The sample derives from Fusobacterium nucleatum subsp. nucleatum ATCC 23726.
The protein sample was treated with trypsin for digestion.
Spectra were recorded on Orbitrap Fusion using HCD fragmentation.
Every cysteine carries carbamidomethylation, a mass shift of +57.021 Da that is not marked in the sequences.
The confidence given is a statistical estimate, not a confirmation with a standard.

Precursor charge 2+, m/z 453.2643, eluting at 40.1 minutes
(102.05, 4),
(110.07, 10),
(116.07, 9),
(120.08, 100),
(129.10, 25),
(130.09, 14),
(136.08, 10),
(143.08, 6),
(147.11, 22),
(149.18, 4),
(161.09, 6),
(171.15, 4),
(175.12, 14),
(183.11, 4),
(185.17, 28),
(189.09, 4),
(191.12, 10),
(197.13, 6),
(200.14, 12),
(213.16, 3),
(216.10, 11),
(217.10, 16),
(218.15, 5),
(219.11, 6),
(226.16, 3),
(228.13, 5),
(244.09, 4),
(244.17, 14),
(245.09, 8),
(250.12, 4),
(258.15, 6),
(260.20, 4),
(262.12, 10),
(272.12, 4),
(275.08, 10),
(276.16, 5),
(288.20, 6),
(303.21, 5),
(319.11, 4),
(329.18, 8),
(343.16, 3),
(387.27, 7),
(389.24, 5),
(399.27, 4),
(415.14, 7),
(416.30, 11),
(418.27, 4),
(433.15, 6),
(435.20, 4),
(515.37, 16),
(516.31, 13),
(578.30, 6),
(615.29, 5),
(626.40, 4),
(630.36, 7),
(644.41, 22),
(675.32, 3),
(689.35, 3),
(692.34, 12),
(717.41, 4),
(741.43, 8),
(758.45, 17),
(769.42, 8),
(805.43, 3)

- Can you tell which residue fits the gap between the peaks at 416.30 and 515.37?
  Subtraction gives 99.07, which matches the residue mass of valine (V) (99.07).

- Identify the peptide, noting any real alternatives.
  #1 FNEVIRK (confidence 0.99)

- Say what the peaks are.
  imm. E (102.05) | imm. F (120.08) | y1-H2O (129.10) | y1-NH3 (130.09) | y1 (147.11) | b2-NH3 (245.09) | b2 (262.12) | y2 (303.21) | internal NEV (343.16) | y3-NH3 (399.27) | y3 (416.30) | y4 (515.37) | y5-H2O (626.40) | y5 (644.41) | y6-NH3 (741.43) | y6 (758.45)

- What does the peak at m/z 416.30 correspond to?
  The peak at m/z 416.30 is assigned to y3, which represents the last 3 residues (IRK), charge 1+.